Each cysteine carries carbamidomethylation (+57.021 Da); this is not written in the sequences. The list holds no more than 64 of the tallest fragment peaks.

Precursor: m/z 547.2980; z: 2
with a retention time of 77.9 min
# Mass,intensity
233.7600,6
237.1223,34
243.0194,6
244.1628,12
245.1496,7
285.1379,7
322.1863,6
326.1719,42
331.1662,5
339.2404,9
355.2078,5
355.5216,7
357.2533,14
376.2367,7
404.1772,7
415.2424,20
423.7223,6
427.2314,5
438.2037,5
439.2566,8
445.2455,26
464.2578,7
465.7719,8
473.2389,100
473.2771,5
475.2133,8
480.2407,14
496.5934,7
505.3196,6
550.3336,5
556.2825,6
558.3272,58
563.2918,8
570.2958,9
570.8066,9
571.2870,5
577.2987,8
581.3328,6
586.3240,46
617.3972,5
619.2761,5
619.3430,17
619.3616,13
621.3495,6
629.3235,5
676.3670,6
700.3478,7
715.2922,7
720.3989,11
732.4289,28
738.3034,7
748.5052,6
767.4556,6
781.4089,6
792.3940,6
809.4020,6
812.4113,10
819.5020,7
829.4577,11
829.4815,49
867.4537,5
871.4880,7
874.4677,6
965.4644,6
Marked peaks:
244.1628 y2 +PK
357.2533 y3 +I
619.3430 y5 +DF
732.4289 y6 +I
829.4815 y7 +P
415.2424 y7++
465.7719 y8++ +T
339.2404 y3-H2O
237.1223 a2
326.1719 int. PID
473.2389 int. PIDF
586.3240 int. PIDFI
Candidate: YTPIDFIPK 0.99
PTMs: none | Elemental formula: C54H80N10O14 | Precursor mass error: -3.7 ppm | Intensity explained: 47% | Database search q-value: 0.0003 | Species: Schizosaccharomyces pombe | Precursor neutral mass: 1092.581 Da | Order not fixed by the main ion series: D5-F6, P8-K9

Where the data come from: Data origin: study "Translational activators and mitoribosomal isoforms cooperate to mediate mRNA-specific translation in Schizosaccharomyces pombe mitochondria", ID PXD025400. Sample species: Schizosaccharomyces pombe 927. Anti-cMyc immunoprecipitation from mitochondria (Mg2+), short SDS-PAGE migration, Coomassie staining, in-gel trypsin digestion; nanoElute C18 Aurora column 100 min gradient, timsTOF Pro PASEF DDA, m/z 100-1700. Experimental condition: material: mitochondria; extract: anti-cMyc immunoprecipitate. Cleaved with trypsin. The experiment used timsTOF Pro as its mass spectrometer.